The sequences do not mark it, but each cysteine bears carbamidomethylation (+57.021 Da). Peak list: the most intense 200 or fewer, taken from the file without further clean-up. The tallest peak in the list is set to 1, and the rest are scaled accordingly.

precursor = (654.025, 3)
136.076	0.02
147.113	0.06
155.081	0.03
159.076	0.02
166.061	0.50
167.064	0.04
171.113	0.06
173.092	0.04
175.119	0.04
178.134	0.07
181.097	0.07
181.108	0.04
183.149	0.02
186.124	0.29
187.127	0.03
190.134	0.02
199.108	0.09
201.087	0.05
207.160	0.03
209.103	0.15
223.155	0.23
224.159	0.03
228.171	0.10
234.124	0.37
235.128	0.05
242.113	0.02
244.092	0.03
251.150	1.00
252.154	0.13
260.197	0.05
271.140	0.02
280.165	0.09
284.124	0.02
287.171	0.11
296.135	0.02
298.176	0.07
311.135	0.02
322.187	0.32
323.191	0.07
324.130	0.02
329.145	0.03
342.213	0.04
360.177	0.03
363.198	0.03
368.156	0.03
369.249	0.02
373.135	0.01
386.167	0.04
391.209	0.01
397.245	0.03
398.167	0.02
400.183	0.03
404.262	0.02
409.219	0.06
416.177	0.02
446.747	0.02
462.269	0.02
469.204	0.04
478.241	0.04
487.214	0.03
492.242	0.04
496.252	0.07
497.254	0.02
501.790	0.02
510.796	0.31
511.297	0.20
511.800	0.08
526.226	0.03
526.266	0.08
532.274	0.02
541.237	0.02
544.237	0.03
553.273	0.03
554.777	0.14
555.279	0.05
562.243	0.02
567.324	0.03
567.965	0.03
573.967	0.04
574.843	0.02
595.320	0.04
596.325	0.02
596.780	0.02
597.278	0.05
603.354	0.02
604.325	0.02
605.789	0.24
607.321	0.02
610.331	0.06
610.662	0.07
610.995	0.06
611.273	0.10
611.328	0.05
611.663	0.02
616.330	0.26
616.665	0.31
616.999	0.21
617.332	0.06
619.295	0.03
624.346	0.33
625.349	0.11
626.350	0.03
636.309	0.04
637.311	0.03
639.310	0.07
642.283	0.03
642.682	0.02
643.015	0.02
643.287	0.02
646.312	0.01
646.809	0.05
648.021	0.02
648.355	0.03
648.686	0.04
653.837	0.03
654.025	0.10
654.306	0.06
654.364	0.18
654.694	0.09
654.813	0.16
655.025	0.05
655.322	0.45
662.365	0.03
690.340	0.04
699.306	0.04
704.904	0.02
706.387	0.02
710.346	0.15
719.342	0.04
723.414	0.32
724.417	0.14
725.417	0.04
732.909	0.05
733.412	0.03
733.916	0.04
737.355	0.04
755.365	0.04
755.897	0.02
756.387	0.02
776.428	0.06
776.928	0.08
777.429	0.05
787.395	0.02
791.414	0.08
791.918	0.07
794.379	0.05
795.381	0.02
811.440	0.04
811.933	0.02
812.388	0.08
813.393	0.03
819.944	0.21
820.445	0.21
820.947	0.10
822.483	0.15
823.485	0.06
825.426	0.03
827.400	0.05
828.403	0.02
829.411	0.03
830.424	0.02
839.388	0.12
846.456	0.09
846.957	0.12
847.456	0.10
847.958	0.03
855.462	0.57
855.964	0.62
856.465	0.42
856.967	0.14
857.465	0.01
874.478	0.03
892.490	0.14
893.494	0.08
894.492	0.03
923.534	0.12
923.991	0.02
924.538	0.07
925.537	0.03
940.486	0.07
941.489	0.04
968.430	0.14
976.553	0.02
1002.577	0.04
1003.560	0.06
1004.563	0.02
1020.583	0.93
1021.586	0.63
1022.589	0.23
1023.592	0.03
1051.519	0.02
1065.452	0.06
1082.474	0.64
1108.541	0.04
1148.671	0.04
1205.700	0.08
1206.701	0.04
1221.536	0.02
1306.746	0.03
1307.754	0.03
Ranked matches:
* IHASSGTTGKPTVVGYTRK	near certain
Chemical formula: C85H142N26O27
Matched intensity: 67%
Bonds covered: 17 of 18
Protein's organism: Acetivibrio thermocellus
Observed mass: 1959.053 Da
Order taken from the database: T17-R18
Assignments:
  136.076 Y immonium
  147.113 y1
  159.076 AS internal
  171.113 PT-28 internal
  181.097 PT-18 internal
  181.108 HA-28 internal
  186.124 GK internal
  187.127 GK internal+i
  199.108 PT internal
  209.103 HA internal
  223.155 a2
  224.159 a2+i
  251.150 b2
  252.154 b2+i
  280.165 PTV-18 internal
  287.171 TGK internal
  296.135 HAS internal
  298.176 PTV internal
  322.187 b3
  323.191 b3+i
  391.209 b4-18
  397.245 PTVV internal
  404.262 y3
  409.219 b4
  462.269 y8^2
  478.241 b5-18
  496.252 b5
  497.254 b5+i
  501.790 y9-18^2
  510.796 y9^2
  511.297 y9^2+i
  511.800 y9^2+2i
  553.273 b6
  567.324 y4
  574.843 y10^2
  603.354 y11^2
  607.321 y5-17
  610.331 b13-18^2
  616.330 y18^3
  616.665 y18^3+i
  616.999 y18^3+2i
  617.332 PTVVGY internal
  624.346 y5
  625.349 y5+i
  626.350 y5+2i
  636.309 b7-18
  637.311 b7-18+i
  648.021 prec-18^3
  648.355 prec-17^3
  648.686 prec-17^3+i
  654.025 prec^3
  654.364 prec^3+i
  654.694 prec^3+2i
  655.025 prec^3+3i
  706.387 y6-17
  723.414 y6
  724.417 y6+i
  725.417 y6+2i
  732.909 y14^2
  733.412 y14^2+i
  733.916 y14^2+2i
  737.355 b8-18
  755.365 b8
  776.428 y15^2
  776.928 y15^2+i
  777.429 y15^2+2i
  794.379 b9-18
  795.381 b9-18+i
  812.388 b9
  813.393 b9+i
  819.944 y16^2
  820.445 y16^2+i
  820.947 y16^2+2i
  822.483 y7
  823.485 y7+i
  846.456 y17-18^2
  846.957 y17-18^2+i
  847.456 y17-18^2+2i
  847.958 y17-18^2+3i
  855.462 y17^2
  855.964 y17^2+i
  856.465 y17^2+2i
  856.967 y17^2+3i
  923.534 y8
  923.991 y18^2
  924.538 y8+i
  925.537 y8+2i
  940.486 b10
  941.489 b10+i
  1002.577 y9-18
  1003.560 y9-17
  1004.563 y9-17+i
  1020.583 y9
  1021.586 y9+i
  1022.589 y9+2i
  1023.592 y9+3i
  1148.671 y10
  1205.700 y11
  1206.701 y11+i
  1306.746 y12
  1307.754 y12+i

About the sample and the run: Sample details: organism: SEM1b microbial consortium (Ruminiclostridium thermocellum, Coprothermobacter proteolyticus, Methanothermobacter thermautotrophicus and others); material: cells from culture; medium: spruce cellulose medium; time: 23 h. Proteolysis was carried out with trypsin. The instrument was Q Exactive, and the fragmentation method was HCD.